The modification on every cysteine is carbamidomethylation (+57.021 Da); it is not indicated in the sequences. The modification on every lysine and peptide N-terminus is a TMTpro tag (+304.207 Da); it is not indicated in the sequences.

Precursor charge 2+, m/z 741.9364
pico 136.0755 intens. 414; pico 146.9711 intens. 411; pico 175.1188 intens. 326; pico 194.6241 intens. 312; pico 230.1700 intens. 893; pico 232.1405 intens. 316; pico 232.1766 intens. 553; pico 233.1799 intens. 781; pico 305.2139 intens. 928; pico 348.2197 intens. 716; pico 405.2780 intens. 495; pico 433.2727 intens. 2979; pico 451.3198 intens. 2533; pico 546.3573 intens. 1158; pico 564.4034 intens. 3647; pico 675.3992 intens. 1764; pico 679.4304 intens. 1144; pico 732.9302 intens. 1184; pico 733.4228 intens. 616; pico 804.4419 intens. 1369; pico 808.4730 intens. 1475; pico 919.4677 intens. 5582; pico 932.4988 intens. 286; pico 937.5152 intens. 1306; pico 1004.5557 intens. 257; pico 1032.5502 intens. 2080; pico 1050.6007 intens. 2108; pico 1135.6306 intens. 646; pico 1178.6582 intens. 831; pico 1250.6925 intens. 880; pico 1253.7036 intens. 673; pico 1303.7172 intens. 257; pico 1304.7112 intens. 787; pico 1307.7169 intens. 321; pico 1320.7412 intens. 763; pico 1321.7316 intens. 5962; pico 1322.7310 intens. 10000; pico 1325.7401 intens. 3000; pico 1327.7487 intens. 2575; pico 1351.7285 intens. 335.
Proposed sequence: QLEEDIK, 0.50; else QLEEDLK, 0.50
The sequence fits with Ile and with Leu.
Measured neutral mass: 1481.858 Da
Annotated peaks (top candidate): {"y1": 451.3198, "y2": 564.4034, "y3": 679.4304, "y4": 808.4730, "y5": 937.5152, "y6": 1050.6007, "b1": 433.2727, "b2": 546.3573, "b3": 675.3992, "b4": 804.4419, "b5": 919.4677, "b6": 1032.5502, "a1": 405.2780, "a6": 1004.5557, "precursor-H2O^2": 732.9302, "precursor-NH3^2": 733.4228, "intact tag": 305.2139}

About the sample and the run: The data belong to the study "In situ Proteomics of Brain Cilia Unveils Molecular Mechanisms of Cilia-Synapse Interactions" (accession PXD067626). The sample was taken from Mus musculus. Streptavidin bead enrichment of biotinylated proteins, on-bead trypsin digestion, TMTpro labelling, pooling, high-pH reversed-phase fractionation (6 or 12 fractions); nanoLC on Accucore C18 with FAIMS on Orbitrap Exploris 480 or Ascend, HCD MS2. Sample details: extract: streptavidin-enriched biotinylated proteins; fraction: fraction 1. Enzyme used for proteolysis: trypsin. Method used for fragmentation: HCD.